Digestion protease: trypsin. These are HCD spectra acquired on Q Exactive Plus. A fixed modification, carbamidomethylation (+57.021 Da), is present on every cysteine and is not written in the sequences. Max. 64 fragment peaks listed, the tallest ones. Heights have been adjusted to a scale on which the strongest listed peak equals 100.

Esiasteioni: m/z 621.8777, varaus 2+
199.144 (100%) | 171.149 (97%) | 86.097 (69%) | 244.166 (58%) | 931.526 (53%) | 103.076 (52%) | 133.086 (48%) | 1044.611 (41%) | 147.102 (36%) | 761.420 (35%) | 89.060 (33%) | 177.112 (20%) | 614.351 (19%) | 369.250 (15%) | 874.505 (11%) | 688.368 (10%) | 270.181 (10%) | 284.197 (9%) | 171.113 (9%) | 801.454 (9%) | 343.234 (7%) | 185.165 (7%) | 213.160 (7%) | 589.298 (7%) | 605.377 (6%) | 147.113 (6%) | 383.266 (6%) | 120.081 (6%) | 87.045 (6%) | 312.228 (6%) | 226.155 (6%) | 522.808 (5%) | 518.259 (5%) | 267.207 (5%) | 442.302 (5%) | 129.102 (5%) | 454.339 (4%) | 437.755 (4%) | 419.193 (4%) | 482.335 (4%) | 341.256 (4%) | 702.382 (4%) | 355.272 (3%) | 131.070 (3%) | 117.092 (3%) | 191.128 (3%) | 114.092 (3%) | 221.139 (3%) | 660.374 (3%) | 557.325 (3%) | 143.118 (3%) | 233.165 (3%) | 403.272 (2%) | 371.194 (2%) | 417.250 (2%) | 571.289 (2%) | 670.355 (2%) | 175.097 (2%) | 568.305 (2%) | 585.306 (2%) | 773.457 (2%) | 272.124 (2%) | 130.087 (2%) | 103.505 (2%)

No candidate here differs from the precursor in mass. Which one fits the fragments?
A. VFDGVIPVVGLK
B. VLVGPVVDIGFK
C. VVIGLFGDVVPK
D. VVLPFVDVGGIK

The answer is VVIGLFGDVVPK, option C. The matched b and y ions number 3 for A, 7 for B, 17 for C and 6 for D.

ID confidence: 0.99
Peak assignments: 86.097: L/I immonium, 120.081: F immonium, 129.102: y1-H2O, 130.087: y1-NH3, 143.118: int. IG-CO, 147.113: y1, 171.113: int. IG, 171.149: a2, 185.165: int. VI-CO, 199.144: b2, 213.160: int. VI, 226.155: y2-H2O, 244.166: y2, 270.181: int. VIG, 272.124: int. GDV, 284.197: int. IGL, 312.228: b3, 341.256: a4, 343.234: y3, 369.250: b4, 371.194: int. GDVV, 383.266: int. VIGL, 419.193: int. FGDV, 437.755: y8²⁺, 442.302: y4, 454.339: a5, 482.335: b5, 522.808: y10²⁺, 557.325: y5, 614.351: y6, 761.420: y7, 773.457: a8, 801.454: b8, 874.505: y8, 931.526: y9, 1044.611: y10